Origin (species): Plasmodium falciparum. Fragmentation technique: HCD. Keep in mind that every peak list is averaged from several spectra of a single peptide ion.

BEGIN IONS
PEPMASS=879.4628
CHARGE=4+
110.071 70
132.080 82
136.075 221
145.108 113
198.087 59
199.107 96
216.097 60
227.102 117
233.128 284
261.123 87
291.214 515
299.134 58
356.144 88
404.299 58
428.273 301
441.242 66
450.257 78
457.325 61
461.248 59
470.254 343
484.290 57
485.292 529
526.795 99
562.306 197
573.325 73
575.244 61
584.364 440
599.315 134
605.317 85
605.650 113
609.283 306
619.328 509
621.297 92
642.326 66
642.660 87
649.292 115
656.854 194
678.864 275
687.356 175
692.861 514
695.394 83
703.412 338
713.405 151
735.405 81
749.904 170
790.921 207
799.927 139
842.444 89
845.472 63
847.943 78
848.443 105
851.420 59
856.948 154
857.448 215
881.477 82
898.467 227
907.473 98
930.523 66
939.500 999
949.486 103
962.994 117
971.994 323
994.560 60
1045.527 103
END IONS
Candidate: [iTRAQ4plex]-MAFDK[iTRAQ4plex]IENFLTNTEFLPYLPEEVGHK[iTRAQ4plex], probability 0.99
Formula: C155[13C]9H248N35[15N]3O45S | Calculated monoisotopic mass: 3513.8219 Da | Matched intensity: 78% | Backbone bonds with an ion: 20 of 25 | Stretches of unproven order: M1-D4, L10-T11, P17-Y18
Marked peaks:
Imm-H	110.07
Imm-Y	136.08
tag ion	145.11
internal TN-18	198.09
internal PE-28	199.11
internal TN	216.10
internal PE	227.10
internal PY-28	233.13
internal PY	261.12
y1	291.21
internal PEE	356.14
y2	428.27
b5^2	441.24
y7-18^2	461.25
y7^2	470.25
y3	485.29
y8^2	526.80
b7^2	562.31
y4	584.36
b4	609.28
b8^2	619.33
internal PEEVGH	649.29
y10^2	656.85
b9^2	692.86
y5-18	695.39
y5	713.41
b11-18^2	790.92
b11^2	799.93
y6	842.44
b12-18^2	847.94
b12-17^2	848.44
b12^2	856.95
b12^2+i	857.45
b5	881.48
b13-18^2	898.47
b13^2	907.47
y7	939.50
b14-18^2	962.99
b14^2	971.99
b6	994.56
b15^2	1045.53